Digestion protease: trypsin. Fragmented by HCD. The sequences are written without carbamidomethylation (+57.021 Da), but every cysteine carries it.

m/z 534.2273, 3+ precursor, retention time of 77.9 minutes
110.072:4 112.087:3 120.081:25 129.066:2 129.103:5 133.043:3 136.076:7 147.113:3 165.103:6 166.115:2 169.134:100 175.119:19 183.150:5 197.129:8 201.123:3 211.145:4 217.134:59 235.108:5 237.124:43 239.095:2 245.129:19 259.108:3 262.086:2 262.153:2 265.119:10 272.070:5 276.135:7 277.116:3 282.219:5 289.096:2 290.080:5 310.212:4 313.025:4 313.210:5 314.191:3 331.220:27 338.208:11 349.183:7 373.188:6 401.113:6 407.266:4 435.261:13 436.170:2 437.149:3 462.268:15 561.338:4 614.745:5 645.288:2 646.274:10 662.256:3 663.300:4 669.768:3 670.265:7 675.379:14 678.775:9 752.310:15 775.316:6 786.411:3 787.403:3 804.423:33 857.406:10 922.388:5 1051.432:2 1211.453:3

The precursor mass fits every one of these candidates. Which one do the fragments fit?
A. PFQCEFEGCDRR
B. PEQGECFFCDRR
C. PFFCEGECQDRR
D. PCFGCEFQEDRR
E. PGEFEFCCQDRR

Chosen: A (PFQCEFEGCDRR).

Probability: 0.99
Fragment annotation: 175.12 (y1); 331.22 (y2); 166.12 (y2 2+); 663.30 (y5); 614.75 (y9 2+); 678.78 (y10 2+); 752.31 (y11 2+); 245.13 (b2); 373.19 (b3); 662.26 (b5); 313.21 (y2-H2O); 314.19 (y2-NH3); 645.29 (y5-H2O); 646.27 (y5-NH3); 775.32 (y6-NH3); 922.39 (y7-NH3); 1051.43 (y8-NH3); 1211.45 (y9-NH3); 669.77 (y10-H2O 2+); 670.27 (y10-NH3 2+); 217.13 (a2); 437.15 (int CEF); 112.09 (immonium R-NH3); 120.08 (immonium F); 133.04 (immonium C(cam))